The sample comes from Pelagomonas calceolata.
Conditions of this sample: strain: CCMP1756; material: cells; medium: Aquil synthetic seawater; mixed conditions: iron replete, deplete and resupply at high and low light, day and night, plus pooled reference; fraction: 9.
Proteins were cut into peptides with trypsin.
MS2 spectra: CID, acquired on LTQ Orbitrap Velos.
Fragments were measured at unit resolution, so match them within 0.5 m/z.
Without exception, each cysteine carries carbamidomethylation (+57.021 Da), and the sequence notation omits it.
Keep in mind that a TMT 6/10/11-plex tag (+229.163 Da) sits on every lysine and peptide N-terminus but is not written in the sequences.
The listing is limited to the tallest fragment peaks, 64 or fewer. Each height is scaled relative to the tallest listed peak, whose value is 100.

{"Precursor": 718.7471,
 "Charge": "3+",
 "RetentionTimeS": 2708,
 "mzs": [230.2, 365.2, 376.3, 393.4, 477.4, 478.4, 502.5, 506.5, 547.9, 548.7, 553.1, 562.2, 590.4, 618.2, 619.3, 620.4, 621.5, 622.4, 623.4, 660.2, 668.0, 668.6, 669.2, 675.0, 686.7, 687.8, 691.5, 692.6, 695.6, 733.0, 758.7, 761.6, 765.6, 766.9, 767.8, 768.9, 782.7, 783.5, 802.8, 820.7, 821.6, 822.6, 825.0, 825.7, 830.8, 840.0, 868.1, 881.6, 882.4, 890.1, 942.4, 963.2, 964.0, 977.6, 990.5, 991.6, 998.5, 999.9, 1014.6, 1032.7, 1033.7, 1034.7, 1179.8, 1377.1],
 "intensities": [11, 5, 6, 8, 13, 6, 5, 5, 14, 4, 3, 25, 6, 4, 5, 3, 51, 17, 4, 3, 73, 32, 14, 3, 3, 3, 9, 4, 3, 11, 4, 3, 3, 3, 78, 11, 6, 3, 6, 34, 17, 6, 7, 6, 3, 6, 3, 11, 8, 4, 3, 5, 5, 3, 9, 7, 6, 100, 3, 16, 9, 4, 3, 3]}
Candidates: {"YLDGSKPDETITK": "99%"}
PTMs: only the fixed ones | Chemical formula: C88[13C]12H163N18[15N]3O30 | Calculated monoisotopic mass: 2153.2188 Da | Precursor mass error: +0.3 ppm | Bond coverage: 10 of 12 | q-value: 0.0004 | From protein: Prolyl endopeptidase (PECAL_3P07890, A0A8J2SMU2) | Residues: 207-219 | Order taken from the database: G4-S5, P7-D8
Fragment assignments: 376.3 y1 +K; 477.4 y2 +T; 590.4 y3 +I; 691.5 y4 +T; 820.7 y5 +E; 1032.7 y7 +PD; 695.6 y8²⁺ +K; 767.8 y10²⁺ +GS; 825.0 y11²⁺ +D; 393.4 b1 +Y; 506.5 b2 +L; 621.5 b3 +D; 765.6 b5 +GS; 562.2 b6²⁺ +K; 668.0 b8²⁺ +PD; 890.1 b12²⁺; 1014.6 y7-H2O; 622.4 b3 13C; 692.6 y4 13C; 821.6 y5 13C; 1033.7 y7 13C